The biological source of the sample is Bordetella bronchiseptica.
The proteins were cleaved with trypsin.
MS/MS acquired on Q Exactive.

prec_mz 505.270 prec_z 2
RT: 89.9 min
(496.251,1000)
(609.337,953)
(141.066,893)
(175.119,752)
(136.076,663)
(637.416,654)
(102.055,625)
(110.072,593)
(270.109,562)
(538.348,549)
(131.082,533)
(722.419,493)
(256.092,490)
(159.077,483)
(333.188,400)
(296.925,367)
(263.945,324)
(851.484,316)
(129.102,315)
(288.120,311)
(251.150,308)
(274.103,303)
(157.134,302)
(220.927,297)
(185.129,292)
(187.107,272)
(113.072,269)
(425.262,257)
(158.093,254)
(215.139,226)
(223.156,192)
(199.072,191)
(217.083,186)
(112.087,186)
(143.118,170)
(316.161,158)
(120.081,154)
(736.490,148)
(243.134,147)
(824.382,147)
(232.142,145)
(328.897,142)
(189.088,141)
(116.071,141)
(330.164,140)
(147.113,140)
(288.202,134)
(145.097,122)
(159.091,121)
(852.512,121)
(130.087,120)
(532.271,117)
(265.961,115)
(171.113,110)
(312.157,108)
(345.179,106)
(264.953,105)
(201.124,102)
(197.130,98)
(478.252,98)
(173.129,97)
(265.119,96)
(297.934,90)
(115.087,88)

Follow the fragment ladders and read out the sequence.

The precursor at m/z 505.270 with charge 2+ has a neutral mass of 1008.525 Da.

y series from the C-terminal end, starting value H2O + H+ (19.018):
y1 175.119: +156.101 = R
y2 232.142: +57.023 = G
y3 333.188: +101.046 = T
y4 496.251: +163.063 = Y
y5 609.337: +113.086 = L/I
y6 722.419: +113.082 = L/I
Difference between MH+ and the last y ion: 287.11 = maybe T + W; order not shown

Here is the b series, read from the N-terminus and starting from a proton (1.007):
b2 159.077: +158.070 = maybe A + S, or G + T; order not shown
b3 288.120: +129.043 = E

Sequence with mass gaps: [158.070 Da]ELLYTGR. L = Leu or Ile.

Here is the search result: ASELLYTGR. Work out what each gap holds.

The gap of 158.070 is AS, calculated 158.069.
Its calculated mass is 1008.524 Da, and the precursor gives 1008.525.

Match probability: 99%
Labelled peaks: y1 175.119, y2 232.142, y3 333.188, y4 496.251, y5 609.337, y6 722.419, b2 159.077, b3 288.120, y1-NH3 158.093, y3-NH3 316.161, b2-H2O 141.066, b3-H2O 270.109, a2 131.082, SE-CO internal 189.088, SE-H2O internal 199.072, EL-CO internal 215.139, SE internal 217.083, EL internal 243.134, YT internal 265.119, SEL-H2O internal 312.157, SEL internal 330.164, immonium E 102.055, immonium R-NH3 112.087, immonium Y 136.076
Likely interfering peptide: GTDVVLHLR/2 at m/z 505.29, with b3 274.103, y2 288.202, y3 425.262, y4 538.348, y5 637.416